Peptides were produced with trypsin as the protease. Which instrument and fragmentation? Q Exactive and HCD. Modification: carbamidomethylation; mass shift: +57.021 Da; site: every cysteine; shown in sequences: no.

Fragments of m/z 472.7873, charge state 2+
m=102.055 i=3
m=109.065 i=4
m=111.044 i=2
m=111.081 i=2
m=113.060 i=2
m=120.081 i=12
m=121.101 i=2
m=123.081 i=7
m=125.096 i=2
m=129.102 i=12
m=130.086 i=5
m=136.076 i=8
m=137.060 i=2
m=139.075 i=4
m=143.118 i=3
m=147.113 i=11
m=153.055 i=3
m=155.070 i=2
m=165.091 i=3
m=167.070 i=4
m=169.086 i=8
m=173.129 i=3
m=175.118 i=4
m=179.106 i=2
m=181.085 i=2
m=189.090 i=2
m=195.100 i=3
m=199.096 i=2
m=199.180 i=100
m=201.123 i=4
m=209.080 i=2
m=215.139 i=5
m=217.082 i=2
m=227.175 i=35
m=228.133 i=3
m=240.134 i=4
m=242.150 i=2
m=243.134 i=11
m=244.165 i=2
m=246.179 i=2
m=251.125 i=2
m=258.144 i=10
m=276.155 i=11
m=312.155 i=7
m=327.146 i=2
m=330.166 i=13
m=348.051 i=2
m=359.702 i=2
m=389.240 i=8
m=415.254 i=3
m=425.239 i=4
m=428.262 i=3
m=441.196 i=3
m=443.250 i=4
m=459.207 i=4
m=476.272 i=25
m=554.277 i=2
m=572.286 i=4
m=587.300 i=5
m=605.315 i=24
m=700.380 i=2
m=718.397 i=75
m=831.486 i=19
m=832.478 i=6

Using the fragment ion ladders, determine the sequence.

The precursor at m/z 472.7873 with charge 2+ has a neutral mass of 943.560 Da.

Start at 19.018 (water plus a proton) and follow the y series from the C-terminus:
y1 147.113: +128.095 = K
y2 276.155: +129.042 = E
y3 389.240: +113.085 = L/I
y4 476.272: +87.032 = S
y5 605.315: +129.043 = E
y6 718.397: +113.082 = L/I
y7 831.486: +113.089 = L/I
Whole peptide (MH+) minus the last y ion: 113.08 = L/I

The match is LLIESLEK (calculated mass 943.559 Da). Caveat: nothing in these steps tells L from I.

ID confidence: 99%
Peak assignments:
imm(E)	102.055
y1-18	129.102
y1-17	130.086
y1	147.113
internal-SL-28	173.129
a2	199.180
internal-SL	201.123
internal-IE-28	215.139
internal-ES	217.082
b2	227.175
internal-IE	243.134
y2-18	258.144
y2	276.155
internal-IES-18	312.155
internal-IES	330.166
y6^2	359.702
y3	389.240
internal-LIES	443.250
internal-ESLE	459.207
y4	476.272
y5-18	587.300
y5	605.315
y6	718.397
y7	831.486